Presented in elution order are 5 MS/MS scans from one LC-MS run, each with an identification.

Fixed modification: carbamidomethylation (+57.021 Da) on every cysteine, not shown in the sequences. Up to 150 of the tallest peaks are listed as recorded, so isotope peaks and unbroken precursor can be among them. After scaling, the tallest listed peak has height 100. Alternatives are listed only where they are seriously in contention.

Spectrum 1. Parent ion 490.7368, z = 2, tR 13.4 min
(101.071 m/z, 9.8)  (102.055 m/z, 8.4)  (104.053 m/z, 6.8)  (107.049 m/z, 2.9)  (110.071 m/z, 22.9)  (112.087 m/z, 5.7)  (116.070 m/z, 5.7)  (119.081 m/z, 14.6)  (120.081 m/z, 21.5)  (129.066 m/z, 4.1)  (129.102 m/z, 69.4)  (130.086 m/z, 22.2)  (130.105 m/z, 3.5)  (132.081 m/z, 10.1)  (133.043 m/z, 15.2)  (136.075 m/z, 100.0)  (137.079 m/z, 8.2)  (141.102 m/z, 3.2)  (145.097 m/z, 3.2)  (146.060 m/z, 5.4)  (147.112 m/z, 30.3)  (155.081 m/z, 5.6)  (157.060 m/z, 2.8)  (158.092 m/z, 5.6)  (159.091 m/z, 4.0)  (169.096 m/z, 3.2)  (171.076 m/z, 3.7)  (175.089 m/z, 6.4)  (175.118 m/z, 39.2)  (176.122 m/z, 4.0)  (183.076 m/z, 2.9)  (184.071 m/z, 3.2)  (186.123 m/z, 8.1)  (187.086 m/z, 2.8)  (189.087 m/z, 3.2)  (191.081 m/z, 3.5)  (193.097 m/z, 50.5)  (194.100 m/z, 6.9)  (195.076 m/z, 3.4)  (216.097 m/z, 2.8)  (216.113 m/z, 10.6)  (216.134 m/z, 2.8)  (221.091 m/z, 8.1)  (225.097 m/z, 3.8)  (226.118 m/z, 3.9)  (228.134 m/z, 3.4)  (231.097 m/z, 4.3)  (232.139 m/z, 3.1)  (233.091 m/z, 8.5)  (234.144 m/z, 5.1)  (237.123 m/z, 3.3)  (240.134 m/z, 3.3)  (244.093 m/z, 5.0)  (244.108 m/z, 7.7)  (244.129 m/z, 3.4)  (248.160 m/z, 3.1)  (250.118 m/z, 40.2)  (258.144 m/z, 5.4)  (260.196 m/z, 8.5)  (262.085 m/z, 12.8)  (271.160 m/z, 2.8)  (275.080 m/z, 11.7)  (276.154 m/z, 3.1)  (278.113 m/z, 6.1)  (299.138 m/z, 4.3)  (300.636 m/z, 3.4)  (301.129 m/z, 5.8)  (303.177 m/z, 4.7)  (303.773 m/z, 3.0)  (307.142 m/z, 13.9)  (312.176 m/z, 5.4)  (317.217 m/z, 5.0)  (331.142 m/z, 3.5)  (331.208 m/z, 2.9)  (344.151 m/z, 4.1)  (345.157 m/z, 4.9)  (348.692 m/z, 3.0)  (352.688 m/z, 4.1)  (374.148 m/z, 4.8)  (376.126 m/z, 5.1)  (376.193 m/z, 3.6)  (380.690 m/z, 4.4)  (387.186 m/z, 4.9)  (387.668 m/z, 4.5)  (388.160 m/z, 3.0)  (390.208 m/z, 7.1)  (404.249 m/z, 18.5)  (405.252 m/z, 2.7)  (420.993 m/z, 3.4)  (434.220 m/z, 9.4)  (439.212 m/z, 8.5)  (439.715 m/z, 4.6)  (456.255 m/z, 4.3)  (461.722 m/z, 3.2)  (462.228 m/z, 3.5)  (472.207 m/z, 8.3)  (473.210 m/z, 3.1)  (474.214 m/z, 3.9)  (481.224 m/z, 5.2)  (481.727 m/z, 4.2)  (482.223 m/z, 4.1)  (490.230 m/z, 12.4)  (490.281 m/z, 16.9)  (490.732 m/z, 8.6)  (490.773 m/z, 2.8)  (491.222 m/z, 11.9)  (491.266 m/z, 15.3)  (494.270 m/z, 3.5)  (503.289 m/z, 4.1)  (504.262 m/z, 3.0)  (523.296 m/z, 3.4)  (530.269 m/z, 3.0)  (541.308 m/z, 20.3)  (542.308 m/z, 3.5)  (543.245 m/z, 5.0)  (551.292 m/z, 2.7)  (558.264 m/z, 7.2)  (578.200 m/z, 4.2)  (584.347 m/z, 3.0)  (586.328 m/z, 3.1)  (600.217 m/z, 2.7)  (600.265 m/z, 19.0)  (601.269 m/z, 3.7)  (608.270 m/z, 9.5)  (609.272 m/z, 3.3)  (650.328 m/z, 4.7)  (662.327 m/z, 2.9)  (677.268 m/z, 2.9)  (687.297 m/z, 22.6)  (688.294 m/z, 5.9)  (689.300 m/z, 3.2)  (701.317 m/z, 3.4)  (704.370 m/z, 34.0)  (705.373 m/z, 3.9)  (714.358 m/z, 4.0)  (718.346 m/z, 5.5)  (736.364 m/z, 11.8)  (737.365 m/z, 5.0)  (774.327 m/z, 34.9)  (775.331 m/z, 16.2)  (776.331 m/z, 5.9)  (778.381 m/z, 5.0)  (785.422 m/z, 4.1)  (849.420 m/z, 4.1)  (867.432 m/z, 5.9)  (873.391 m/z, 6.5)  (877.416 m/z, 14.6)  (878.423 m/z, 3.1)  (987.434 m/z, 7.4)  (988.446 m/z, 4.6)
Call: MAQM(+15.99)LSQR (90%)
Mass error: +1.1 ppm
Backbone bonds with an ion: 7 of 7
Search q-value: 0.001
Fragment ions: 101.07 [imm. Q], 104.05 [imm. M], 112.09 [imm. R-17], 158.09 [y1-17], 175.09 [a2], 175.12 [y1], 176.12 [y1 iso1], 303.18 [y2], 331.14 [b3], 380.69 [y6-18^2], 390.21 [y3], 490.73 [precursor^2], 503.29 [y4], 586.33 [y5-64], 650.33 [y5], 778.38 [y6], 785.42 [y7-64], 849.42 [y7]

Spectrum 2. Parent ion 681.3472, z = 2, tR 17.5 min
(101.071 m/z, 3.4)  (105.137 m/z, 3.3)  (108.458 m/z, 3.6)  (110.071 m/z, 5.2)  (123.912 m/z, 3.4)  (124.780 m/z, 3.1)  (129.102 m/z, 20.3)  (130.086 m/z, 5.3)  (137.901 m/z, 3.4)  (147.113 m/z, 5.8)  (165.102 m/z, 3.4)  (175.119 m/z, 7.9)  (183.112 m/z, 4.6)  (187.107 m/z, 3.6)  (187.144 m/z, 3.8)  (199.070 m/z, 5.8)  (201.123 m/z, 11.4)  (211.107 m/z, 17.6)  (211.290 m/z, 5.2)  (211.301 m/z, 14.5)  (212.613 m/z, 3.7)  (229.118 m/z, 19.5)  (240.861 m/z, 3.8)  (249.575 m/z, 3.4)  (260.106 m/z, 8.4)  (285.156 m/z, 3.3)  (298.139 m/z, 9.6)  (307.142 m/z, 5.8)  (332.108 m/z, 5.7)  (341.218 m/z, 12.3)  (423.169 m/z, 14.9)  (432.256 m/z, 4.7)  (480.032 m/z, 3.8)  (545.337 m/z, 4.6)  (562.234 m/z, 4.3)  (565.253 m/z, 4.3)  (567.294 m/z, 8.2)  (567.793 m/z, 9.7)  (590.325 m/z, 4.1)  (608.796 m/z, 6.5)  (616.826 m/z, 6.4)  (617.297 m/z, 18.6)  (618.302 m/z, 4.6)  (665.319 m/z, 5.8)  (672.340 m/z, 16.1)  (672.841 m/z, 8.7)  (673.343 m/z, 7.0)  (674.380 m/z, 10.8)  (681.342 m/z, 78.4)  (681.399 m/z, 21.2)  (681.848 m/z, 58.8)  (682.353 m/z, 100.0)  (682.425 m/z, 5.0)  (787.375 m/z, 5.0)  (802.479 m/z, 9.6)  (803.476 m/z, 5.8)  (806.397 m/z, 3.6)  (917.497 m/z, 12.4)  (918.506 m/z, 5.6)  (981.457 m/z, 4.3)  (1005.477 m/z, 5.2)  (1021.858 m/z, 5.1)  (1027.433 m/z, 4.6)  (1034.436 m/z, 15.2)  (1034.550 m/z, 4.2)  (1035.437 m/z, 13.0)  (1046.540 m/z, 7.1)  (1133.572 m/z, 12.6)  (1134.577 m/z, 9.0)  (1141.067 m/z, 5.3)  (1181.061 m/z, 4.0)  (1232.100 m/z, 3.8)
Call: (+42.01)-SVSEDKELERK (99%)
Mass error: -2.6 ppm
Backbone bonds with an ion: 9 of 10
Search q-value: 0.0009
Fragment ions: 129.10 [y1-18], 130.09 [y1-17], 147.11 [y1], 201.12 [a2], 211.11 [b2-18], 229.12 [b2], 298.14 [b3-18], 332.11 [internal SED], 432.26 [y3], 545.34 [y4], 567.29 [y9^2], 567.79 [y9^2 iso1], 616.83 [y10^2], 672.34 [precursor-18^2], 672.84 [precursor-18^2 iso1], 673.34 [precursor-18^2 iso2], 674.38 [y5], 681.34 [precursor^2], 681.85 [precursor^2 iso1], 802.48 [y6], 803.48 [y6 iso1], 917.50 [y7], 918.51 [y7 iso1], 1046.54 [y8], 1133.57 [y9], 1134.58 [y9 iso1]

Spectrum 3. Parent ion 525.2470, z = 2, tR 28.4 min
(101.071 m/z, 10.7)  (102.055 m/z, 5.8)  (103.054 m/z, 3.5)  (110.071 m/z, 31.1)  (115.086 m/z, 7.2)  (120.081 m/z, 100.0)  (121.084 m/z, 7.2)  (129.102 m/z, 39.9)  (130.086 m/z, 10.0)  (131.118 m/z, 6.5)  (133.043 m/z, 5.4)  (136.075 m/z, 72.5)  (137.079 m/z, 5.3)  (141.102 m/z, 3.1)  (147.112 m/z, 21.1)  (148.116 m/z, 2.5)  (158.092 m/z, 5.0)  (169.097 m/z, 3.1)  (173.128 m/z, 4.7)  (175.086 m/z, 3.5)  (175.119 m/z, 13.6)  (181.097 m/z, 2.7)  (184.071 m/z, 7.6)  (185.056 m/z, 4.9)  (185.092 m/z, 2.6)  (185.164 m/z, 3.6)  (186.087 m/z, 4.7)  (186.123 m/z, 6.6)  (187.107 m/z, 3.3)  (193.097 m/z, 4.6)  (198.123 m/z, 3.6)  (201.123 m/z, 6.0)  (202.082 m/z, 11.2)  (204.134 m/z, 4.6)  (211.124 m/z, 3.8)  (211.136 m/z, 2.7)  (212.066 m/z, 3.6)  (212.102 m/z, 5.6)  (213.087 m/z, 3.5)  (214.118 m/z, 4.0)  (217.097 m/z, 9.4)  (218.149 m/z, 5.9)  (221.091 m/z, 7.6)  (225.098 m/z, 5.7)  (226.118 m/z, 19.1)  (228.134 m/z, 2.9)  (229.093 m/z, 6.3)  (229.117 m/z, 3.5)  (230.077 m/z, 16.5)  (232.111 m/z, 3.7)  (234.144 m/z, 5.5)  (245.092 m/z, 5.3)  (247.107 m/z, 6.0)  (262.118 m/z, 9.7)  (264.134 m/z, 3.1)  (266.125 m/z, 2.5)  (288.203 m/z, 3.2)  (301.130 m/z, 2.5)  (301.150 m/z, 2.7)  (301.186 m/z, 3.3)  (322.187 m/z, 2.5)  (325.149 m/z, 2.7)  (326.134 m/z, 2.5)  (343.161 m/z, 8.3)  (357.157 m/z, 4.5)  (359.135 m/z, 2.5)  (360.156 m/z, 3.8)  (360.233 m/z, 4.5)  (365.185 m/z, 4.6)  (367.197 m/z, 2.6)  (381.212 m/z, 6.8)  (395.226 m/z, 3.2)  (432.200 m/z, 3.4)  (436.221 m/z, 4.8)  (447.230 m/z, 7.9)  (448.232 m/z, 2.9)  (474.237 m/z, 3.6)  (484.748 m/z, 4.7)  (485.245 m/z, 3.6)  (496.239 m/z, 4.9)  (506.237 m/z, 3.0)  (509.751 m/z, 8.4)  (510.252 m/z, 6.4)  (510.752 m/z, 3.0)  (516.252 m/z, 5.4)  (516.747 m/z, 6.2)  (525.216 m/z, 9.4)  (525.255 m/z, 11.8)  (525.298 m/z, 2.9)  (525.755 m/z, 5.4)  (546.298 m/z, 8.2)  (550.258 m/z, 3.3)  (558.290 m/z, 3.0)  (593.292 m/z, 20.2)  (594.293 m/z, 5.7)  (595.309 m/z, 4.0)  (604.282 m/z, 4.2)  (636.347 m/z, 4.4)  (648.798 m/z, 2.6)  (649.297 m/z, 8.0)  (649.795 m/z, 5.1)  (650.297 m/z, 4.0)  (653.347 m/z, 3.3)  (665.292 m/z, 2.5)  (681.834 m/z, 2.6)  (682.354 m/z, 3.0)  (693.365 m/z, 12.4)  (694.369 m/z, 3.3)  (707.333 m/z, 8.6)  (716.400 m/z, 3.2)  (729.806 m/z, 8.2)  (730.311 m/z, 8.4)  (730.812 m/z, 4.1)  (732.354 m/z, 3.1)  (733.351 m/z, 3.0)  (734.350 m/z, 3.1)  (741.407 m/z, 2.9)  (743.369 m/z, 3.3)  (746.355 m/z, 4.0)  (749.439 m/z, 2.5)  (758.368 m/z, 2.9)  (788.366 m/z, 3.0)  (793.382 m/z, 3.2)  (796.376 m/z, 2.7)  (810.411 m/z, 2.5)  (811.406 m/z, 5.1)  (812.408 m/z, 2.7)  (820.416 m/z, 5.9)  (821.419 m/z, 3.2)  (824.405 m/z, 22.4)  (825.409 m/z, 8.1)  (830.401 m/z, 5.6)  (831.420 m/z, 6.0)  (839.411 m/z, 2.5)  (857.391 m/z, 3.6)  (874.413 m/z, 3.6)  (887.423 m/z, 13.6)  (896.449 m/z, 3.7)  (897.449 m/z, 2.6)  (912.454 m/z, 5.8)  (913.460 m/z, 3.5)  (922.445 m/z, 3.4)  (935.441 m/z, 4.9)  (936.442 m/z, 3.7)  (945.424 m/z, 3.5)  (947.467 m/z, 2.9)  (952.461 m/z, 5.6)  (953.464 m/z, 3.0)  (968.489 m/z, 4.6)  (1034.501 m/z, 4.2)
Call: NDLNPDFSK (99%)
Mass error: -2.9 ppm
Backbone bonds with an ion: 8 of 8
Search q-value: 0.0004
Fragment ions: 120.08 [imm. F], 121.08 [imm. F iso1], 129.10 [y1-18], 130.09 [y1-17], 147.11 [y1], 148.12 [y1 iso1], 202.08 [a2], 212.07 [b2-18], 230.08 [b2], 234.14 [y2], 325.15 [b3-18], 326.13 [b3-17], 343.16 [b3], 360.16 [internal PDF], 381.21 [y3], 496.24 [y4], 593.29 [y5], 594.29 [y5 iso1], 707.33 [y6], 820.42 [y7], 821.42 [y7 iso1], 935.44 [y8], 936.44 [y8 iso1]

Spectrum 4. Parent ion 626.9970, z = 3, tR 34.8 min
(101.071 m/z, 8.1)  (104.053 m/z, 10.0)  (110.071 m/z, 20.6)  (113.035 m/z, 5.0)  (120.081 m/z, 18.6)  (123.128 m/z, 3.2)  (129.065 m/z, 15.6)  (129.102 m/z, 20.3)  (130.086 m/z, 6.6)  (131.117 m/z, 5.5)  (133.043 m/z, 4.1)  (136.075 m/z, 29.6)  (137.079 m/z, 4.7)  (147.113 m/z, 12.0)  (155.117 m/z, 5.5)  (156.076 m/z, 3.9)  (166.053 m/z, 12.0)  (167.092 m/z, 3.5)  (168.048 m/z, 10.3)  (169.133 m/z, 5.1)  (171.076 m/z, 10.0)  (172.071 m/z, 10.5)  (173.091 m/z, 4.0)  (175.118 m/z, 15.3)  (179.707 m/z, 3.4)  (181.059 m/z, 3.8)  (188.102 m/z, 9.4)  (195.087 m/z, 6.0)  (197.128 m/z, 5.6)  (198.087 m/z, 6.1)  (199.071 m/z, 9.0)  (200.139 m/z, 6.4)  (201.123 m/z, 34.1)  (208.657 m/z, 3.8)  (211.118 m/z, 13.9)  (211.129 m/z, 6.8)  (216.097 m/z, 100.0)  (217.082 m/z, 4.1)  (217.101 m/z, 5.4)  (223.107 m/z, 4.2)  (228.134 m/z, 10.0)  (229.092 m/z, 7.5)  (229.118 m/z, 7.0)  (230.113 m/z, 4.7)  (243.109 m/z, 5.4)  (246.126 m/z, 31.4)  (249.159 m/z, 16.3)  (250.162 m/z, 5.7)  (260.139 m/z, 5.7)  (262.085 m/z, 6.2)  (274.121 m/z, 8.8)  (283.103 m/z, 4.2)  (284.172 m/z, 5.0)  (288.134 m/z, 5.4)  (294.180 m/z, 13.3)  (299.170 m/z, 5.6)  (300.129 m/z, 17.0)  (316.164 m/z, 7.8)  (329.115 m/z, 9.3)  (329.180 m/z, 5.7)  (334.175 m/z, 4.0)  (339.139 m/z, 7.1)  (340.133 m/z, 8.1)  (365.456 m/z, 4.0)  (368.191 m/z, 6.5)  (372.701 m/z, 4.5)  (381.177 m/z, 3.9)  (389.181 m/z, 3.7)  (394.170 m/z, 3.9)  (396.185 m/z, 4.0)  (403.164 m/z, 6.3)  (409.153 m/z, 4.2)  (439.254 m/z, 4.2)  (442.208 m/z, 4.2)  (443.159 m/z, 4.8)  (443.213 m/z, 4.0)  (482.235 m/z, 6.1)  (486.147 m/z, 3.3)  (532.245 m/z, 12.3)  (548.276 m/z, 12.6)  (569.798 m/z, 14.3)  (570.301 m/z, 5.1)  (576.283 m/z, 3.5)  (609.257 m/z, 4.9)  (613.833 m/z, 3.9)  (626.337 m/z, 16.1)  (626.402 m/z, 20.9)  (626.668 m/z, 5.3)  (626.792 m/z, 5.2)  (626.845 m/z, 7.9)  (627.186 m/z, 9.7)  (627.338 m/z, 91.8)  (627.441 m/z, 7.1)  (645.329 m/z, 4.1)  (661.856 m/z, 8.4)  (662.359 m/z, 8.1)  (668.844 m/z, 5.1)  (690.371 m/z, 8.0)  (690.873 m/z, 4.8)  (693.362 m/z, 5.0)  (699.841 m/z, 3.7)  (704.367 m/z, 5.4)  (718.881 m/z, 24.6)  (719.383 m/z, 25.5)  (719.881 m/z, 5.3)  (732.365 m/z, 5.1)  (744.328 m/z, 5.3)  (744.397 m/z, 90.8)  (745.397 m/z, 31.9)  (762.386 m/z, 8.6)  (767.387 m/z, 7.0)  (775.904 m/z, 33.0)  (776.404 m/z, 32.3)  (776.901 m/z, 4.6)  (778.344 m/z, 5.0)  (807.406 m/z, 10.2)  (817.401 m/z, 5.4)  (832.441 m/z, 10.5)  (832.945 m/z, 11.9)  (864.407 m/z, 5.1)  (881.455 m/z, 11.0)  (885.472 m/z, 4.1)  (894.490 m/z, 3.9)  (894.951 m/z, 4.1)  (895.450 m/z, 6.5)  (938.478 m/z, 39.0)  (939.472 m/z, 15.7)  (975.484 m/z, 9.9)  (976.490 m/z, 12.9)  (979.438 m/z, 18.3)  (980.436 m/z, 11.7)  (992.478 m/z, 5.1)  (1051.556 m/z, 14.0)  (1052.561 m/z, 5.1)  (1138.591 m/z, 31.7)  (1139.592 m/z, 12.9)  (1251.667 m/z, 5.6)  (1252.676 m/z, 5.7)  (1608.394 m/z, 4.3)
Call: TNINGGAISLGHPVGTSGAR (99%)
Mass error: -0.9 ppm
Backbone bonds with an ion: 13 of 19
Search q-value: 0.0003
Fragment ions: 101.07 [internal GA-28], 110.07 [imm. H], 129.07 [internal GA], 167.09 [internal GH-28], 169.13 [internal PV-28], 172.07 [internal NG], 175.12 [y1], 188.10 [a2], 195.09 [internal GH], 197.13 [internal PV], 198.09 [b2-18], 199.07 [b2-17], 200.14 [internal NI-28], 201.12 [internal IS], 216.10 [b2], 217.10 [b2 iso1], 228.13 [internal NI], 229.09 [internal NGG], 299.17 [internal GGAI], 300.13 [internal NGGA], 329.18 [b3], 372.70 [y8^2], 482.24 [b5-18], 548.28 [y6], 569.80 [y12^2], 570.30 [y12^2 iso1], 661.86 [y14^2], 662.36 [y14^2 iso1], 690.37 [y15^2], 690.87 [y15^2 iso1], 718.88 [y16^2], 719.38 [y16^2 iso1], 719.88 [y16^2 iso2], 744.40 [y8], 745.40 [y8 iso1], 767.39 [y17-17^2], 775.90 [y17^2], 776.40 [y17^2 iso1], 776.90 [y17^2 iso2], 832.44 [y18^2], 832.95 [y18^2 iso1], 881.46 [y9], 938.48 [y10], 1051.56 [y11], 1052.56 [y11 iso1], 1138.59 [y12], 1139.59 [y12 iso1], 1251.67 [y13], 1252.68 [y13 iso1]

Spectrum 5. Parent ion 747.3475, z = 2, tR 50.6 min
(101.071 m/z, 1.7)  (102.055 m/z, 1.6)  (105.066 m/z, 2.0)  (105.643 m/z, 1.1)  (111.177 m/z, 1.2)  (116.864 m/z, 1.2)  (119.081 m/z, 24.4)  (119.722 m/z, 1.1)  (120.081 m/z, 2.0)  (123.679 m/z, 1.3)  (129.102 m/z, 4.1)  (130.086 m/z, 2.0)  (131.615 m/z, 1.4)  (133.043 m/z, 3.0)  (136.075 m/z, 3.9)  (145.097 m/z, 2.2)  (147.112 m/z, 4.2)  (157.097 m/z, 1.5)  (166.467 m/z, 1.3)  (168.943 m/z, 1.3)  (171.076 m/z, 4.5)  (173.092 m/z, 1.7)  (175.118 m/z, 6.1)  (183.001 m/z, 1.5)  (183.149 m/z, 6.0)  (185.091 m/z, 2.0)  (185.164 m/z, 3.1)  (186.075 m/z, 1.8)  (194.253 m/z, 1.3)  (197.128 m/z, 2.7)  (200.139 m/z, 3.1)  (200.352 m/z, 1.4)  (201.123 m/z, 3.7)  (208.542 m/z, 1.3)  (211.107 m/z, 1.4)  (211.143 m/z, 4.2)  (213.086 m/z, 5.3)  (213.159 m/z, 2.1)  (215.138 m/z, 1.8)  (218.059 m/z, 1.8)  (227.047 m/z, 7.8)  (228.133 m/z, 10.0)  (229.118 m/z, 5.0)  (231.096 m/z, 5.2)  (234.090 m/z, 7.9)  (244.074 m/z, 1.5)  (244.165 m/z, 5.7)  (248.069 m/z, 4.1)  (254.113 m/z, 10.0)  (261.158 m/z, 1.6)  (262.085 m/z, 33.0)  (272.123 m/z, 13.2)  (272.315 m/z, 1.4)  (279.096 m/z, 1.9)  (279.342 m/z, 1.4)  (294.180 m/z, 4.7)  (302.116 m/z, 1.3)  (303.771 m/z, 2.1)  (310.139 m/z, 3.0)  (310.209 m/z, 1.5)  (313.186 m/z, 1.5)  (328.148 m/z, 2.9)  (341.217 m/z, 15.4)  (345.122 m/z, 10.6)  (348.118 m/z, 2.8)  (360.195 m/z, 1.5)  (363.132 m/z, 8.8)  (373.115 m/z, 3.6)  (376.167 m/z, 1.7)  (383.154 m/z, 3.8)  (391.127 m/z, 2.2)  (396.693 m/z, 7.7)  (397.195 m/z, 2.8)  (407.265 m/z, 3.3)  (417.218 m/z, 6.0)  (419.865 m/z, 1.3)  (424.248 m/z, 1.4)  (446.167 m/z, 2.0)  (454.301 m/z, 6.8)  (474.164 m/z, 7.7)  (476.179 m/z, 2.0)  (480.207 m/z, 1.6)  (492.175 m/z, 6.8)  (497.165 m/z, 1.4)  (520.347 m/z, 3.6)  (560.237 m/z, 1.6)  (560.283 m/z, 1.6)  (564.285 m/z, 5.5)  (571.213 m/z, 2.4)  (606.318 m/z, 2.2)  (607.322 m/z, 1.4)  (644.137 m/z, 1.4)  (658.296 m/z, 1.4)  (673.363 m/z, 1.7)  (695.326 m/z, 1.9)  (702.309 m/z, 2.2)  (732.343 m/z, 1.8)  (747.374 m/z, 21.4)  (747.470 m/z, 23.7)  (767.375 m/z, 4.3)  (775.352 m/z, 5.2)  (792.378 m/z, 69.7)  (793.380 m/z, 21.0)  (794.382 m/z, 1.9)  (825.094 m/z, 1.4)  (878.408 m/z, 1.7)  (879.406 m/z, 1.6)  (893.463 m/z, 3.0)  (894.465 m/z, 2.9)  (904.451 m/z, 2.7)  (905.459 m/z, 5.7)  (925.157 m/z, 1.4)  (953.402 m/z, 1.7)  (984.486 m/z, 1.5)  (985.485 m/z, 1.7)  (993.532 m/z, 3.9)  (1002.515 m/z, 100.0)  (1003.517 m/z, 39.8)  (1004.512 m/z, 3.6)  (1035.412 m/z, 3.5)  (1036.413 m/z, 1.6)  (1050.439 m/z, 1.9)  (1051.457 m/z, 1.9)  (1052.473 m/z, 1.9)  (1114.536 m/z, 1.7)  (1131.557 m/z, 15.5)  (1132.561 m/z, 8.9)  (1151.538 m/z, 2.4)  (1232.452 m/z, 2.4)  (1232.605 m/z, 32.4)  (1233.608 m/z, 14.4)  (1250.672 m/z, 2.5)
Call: TCTEPIPMFGGQR (99%)
Mass error: +0.1 ppm
Backbone bonds with an ion: 10 of 12
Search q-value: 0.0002
Fragment ions: 101.07 [imm. Q], 102.06 [imm. E], 120.08 [imm. F], 133.04 [imm. C(cam)], 175.12 [y1], 183.15 [internal PI-28], 211.14 [internal PI], 213.09 [internal TE-18], 231.10 [internal TE], 234.09 [a2], 244.07 [b2-18], 262.09 [b2], 310.14 [internal TEP-18], 328.15 [internal TEP], 345.12 [b3-18], 360.20 [y3], 363.13 [b3], 373.12 [internal CTE-18], 376.17 [internal PMF], 391.13 [internal CTE], 396.69 [y7^2], 397.20 [y7^2 iso1], 417.22 [y4], 474.16 [b4-18], 492.18 [b4], 564.29 [y5], 571.21 [b5-18], 695.33 [y6], 702.31 [b6], 775.35 [y7-17], 792.38 [y7], 793.38 [y7 iso1], 794.38 [y7 iso2], 905.46 [y8], 985.49 [y9-17], 1002.52 [y9], 1003.52 [y9 iso1], 1004.51 [y9 iso2], 1114.54 [y10-17], 1131.56 [y10], 1132.56 [y10 iso1], 1232.61 [y11], 1233.61 [y11 iso1]

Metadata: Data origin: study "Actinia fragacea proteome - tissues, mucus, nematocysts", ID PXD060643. The analysed material came from Actinia fragacea. Conditions of this sample: material: nematocysts; extract: SDT buffer protein extract, trypsin digest. For digestion, trypsin was used. Run on Q Exactive HF.